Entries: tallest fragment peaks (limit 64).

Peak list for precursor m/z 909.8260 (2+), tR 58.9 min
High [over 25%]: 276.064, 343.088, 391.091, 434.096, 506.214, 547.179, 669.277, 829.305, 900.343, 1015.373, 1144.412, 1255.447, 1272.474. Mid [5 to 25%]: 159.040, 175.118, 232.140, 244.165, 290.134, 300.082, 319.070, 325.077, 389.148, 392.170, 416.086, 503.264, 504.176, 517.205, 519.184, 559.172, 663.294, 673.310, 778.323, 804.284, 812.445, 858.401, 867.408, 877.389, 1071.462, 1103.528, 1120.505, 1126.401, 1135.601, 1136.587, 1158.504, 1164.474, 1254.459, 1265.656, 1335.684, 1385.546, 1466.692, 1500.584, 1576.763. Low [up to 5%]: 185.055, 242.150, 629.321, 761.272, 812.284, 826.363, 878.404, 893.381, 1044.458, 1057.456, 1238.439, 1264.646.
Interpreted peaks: 1144.412 (y9), 1272.474 (y10), 1015.373 (y8), 434.096 (b3), 900.343 (y7), 276.064 (C[+57.0215]D internal), 829.305 (y6), 506.214 (y4), 669.277 (y5), 547.179 (b4), 1255.447 (y10-17), 392.170 (y3), 232.140 (y2), 1385.546 (y11), 804.284 (b6), 1126.401 (y9-18), 319.070 (b2), 1500.584 (y12), 159.040 (b1), 1254.459 (y10-18), 416.086 (b3-18), 519.184 (a4), 389.148 (C[+57.0215]DL internal), 175.118 (y1), 517.205 (C[+57.0215]DLQ internal), 812.284 (y6-17), 242.150 (LQ internal)
Putative peptide: [+43.0058]-DC[+57.0215]DLQEDAC[+57.0215]YNC[+57.0215]GR (secure, 99%)
PTMs: carbamylation on the N-terminus, carbamidomethylation on C2, carbamidomethylation on C9 and carbamidomethylation on C12
Formula: C68H103N23O30S3
Monoisotopic mass: 1817.6403 Da
Error: -1.6 ppm
Explained intensity: 71%
Observed mass: 1817.637 Da
Order taken from the database: none

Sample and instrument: Sample origin: Homo sapiens. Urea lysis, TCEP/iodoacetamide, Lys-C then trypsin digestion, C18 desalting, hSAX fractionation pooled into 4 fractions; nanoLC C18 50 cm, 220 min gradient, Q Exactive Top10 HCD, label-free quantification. Recorded for this sample: strain: NB4; material: cells; medium: RPMI-1640; method: label-free nanoLC-MS/MS, Q Exactive, Top10 HCD. Proteolysis was carried out with trypsin. For these spectra the fragmentation method was HCD.